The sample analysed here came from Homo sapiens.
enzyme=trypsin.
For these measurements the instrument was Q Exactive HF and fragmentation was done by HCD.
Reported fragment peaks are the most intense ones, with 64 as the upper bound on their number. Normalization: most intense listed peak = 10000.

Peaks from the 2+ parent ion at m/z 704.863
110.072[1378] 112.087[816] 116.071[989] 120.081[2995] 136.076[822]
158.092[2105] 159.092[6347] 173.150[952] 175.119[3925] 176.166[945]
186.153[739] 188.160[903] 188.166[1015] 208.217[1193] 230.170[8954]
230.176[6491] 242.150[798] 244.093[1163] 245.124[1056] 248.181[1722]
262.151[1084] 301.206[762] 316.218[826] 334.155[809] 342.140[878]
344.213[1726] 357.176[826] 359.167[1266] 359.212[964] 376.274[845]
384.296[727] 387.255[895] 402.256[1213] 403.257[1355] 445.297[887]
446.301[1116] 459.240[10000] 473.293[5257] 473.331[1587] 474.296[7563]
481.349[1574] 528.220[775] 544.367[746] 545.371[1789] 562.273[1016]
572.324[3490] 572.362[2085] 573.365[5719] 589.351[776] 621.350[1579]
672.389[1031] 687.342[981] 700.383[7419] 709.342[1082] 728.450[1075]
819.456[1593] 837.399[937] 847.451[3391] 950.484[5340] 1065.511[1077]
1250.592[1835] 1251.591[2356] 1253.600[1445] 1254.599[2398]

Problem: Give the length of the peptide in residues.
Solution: The peptide is 9 residues long.

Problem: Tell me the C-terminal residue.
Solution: That is arginine (R).

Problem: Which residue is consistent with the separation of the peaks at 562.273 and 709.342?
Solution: The gap is 147.069, which matches phenylalanine (F), residue mass 147.068.

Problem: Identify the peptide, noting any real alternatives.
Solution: [TMT6plex]-NDIQFWNSR (99%)

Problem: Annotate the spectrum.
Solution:
ion	m/z
imm. R-NH3	112.087
imm. F	120.081
y1-NH3	158.092
imm. W	159.092
y1	175.119
whole tag	230.170
internal IQ	242.150
y2-NH3	245.124
y2	262.151
a1	316.218
internal FW	334.155
b1	344.213
internal DIQ	357.176
y3-NH3	359.167
b2	459.240
y4	562.273
b3	572.324
a4	672.389
b4	700.383
y5	709.342
a5	819.456
y6	837.399
b5	847.451
y7	950.484
y8	1065.511

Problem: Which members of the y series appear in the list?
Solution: y1, y2, y4, y5, y6, y7 and y8.

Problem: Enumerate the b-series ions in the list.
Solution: b1, b2, b3, b4 and b5.

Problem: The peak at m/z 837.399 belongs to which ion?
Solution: m/z 837.399 is assigned as y6, that is, the last 6 residues (QFWNSR), charge 1+.

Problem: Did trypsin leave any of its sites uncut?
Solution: No site was missed.